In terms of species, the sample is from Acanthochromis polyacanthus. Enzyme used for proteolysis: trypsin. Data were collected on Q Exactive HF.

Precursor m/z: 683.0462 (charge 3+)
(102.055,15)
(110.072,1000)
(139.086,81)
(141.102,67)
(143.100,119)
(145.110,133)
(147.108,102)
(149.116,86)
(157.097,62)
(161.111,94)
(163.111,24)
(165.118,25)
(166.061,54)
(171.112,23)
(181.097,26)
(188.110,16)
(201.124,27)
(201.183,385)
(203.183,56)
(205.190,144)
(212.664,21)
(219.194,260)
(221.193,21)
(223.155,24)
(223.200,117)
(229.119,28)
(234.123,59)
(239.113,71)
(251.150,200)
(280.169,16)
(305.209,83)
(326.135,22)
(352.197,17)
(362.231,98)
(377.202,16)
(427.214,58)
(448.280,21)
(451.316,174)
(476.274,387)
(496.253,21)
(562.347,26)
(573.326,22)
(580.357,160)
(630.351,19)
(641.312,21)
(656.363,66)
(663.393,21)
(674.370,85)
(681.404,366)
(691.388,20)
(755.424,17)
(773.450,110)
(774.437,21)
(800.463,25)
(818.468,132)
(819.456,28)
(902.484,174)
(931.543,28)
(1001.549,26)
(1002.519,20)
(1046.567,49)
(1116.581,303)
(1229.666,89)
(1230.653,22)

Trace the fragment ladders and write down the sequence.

The precursor appears at m/z 683.0462 with charge 3+; its neutral mass is 2046.117 Da.

y ladder, starting at 19.018 for water plus a proton, read from the C-terminus:
y1 451.316: +432.298 = K(+304.21)
y2 580.357: +129.041 = E
y3 681.404: +101.047 = T
y4 818.468: +137.064 = H
y5 931.543: +113.075 = L/I
y6 1046.567: +115.024 = D
Going from the last y ion to the whole peptide (MH+): 1000.56 = residues not identified by this step

Take a proton (1.007) as the start and read the b series from the N-terminus:
b1 362.231: +361.224 = G with the terminal +304.21
b2 476.274: +114.043 = N
b3 573.326: +97.052 = P
b4 674.370: +101.044 = T
b5 773.450: +99.080 = V
b6 902.484: +129.034 = E
b7 1001.549: +99.065 = V
b8 1116.581: +115.032 = D
b9 1229.666: +113.085 = L/I

Peptide match [iTRAQ8plex]-GNPTVEVDLHTEK[iTRAQ8plex]; calc. mass 2046.121 Da. Note that the steps do not separate L from I.

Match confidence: 99%
Marked peaks:
mz,ion
451.316,y1
580.357,y2
681.404,y3
818.468,y4
931.543,y5
1046.567,y6
362.231,b1
476.274,b2
573.326,b3
674.370,b4
773.450,b5
902.484,b6
1001.549,b7
1116.581,b8
1229.666,b9
562.347,y2-18
663.393,y3-18
800.463,y4-18
656.363,b4-18
755.424,b5-18
448.280,a2
201.124,internal TV
223.155,internal LH-28
239.113,internal HT
251.150,internal LH
352.197,internal LHT
427.214,internal PTVE
641.312,internal PTVEVD
102.055,imm(E)
110.072,imm(H)
305.209,whole tag